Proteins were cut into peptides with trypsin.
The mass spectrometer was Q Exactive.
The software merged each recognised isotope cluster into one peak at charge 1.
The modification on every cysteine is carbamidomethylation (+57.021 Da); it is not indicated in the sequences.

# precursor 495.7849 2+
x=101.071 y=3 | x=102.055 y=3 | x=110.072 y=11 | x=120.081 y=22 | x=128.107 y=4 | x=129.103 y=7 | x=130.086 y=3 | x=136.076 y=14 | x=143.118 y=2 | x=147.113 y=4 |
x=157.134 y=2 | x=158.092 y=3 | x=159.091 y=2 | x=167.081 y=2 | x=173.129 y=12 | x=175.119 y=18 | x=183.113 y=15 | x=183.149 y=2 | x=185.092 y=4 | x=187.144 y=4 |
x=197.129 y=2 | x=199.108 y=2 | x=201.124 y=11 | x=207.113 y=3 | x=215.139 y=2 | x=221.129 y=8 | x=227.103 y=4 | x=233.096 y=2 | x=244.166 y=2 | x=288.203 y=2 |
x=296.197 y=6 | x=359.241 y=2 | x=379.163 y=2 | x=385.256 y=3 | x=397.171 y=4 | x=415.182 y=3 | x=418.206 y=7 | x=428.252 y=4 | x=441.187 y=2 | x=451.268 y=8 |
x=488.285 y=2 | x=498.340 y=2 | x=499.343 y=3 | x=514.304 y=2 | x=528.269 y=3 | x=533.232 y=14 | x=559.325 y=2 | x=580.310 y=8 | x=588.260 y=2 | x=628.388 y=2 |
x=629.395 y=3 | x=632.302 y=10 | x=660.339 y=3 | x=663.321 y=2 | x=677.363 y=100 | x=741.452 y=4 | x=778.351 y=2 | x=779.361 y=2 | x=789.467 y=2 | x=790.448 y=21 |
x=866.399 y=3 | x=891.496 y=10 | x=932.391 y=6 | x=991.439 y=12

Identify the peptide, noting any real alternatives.
VTLPELYR, confident

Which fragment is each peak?
102.055	imm E
136.076	imm Y
158.092	y1-NH3
173.129	a2
175.119	y1
183.113	b2-H2O
187.144	int(TL-CO)
197.129	int(TL-H2O)
199.108	int(PE-CO)
201.124	b2
215.139	int(TL)
227.103	int(PE)
296.197	b3-H2O
451.268	y3
580.310	y4
660.339	y5-NH3
677.363	y5
790.448	y6
891.496	y7

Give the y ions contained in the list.
y1, y3, y4, y5, y6 and y7.

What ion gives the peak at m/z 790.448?
That's y6 at m/z 790.448, in other words the last 6 residues (LPELYR), charge 1+.

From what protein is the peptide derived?
JmjC domain-containing protein (Tb07.29K4.710, Q57VR2), residues 202 to 209.